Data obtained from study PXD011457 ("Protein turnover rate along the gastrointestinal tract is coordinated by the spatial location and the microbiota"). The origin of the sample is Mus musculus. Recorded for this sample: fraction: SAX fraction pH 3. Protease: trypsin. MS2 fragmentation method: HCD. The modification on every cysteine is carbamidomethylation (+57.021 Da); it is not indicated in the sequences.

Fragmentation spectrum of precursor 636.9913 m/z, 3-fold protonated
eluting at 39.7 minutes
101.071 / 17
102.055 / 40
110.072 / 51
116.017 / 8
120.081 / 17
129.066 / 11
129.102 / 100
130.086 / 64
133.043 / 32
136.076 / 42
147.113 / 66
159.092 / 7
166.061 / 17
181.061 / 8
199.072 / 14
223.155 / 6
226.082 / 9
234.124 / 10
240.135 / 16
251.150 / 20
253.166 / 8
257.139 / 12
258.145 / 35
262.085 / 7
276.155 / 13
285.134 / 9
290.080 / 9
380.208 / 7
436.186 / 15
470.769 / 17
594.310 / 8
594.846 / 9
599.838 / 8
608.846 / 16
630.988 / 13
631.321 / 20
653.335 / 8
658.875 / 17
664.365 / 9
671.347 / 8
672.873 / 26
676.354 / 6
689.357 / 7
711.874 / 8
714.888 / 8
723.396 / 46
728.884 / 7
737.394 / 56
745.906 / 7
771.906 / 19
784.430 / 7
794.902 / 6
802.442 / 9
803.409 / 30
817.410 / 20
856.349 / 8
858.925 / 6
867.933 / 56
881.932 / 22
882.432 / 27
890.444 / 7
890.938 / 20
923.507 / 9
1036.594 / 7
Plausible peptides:
- ENSRALLRLYQECEK (very high, 99%)
PTMs: only the fixed ones | Precursor mass error: -0.1 ppm | Share of listed intensity explained: 61% | Cleavages seen: 11 of 14 | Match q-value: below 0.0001 | Species: Mus musculus
Fragment ions:
101.071 / 17 [imm Q]
102.055 / 40 [a1]
110.072 / 51 [unknown]
116.017 / 8 [unknown]
120.081 / 17 [unknown]
129.066 / 11 [unknown]
129.102 / 100 [y1-H2O]
130.086 / 64 [y1-NH3]
133.043 / 32 [imm C(cam)]
136.076 / 42 [imm Y]
147.113 / 66 [y1]
159.092 / 7 [unknown]
166.061 / 17 [unknown]
181.061 / 8 [unknown]
199.072 / 14 [unknown]
223.155 / 6 [unknown]
226.082 / 9 [b2-H2O]
234.124 / 10 [unknown]
240.135 / 16 [unknown]
251.150 / 20 [unknown]
253.166 / 8 [unknown]
257.139 / 12 [unknown]
258.145 / 35 [y2-H2O]
262.085 / 7 [int. EC-CO]
276.155 / 13 [y2]
285.134 / 9 [unknown]
290.080 / 9 [int. EC]
380.208 / 7 [unknown]
436.186 / 15 [y3]
470.769 / 17 [b8(2+)]
594.310 / 8 [unknown]
594.846 / 9 [unknown]
599.838 / 8 [b10-H2O(2+)]
608.846 / 16 [b10(2+)]
630.988 / 13 [precursor-H2O(3+)]
631.321 / 20 [precursor-NH3(3+)]
653.335 / 8 [b6-H2O]
658.875 / 17 [unknown]
664.365 / 9 [b11-NH3(2+)]
671.347 / 8 [b6]
672.873 / 26 [b11(2+)]
676.354 / 6 [y10(2+)]
689.357 / 7 [unknown]
711.874 / 8 [y11(2+)]
714.888 / 8 [unknown]
723.396 / 46 [unknown]
728.884 / 7 [b12-NH3(2+)]
737.394 / 56 [b12(2+)]
745.906 / 7 [unknown]
771.906 / 19 [unknown]
784.430 / 7 [b7]
794.902 / 6 [unknown]
802.442 / 9 [unknown]
803.409 / 30 [unknown]
817.410 / 20 [b13(2+)]
856.349 / 8 [y6]
858.925 / 6 [unknown]
867.933 / 56 [unknown]
881.932 / 22 [b14(2+)]
882.432 / 27 [b14(2+)+i]
890.444 / 7 [unknown]
890.938 / 20 [unknown]
923.507 / 9 [b8-NH3]
1036.594 / 7 [b9-NH3]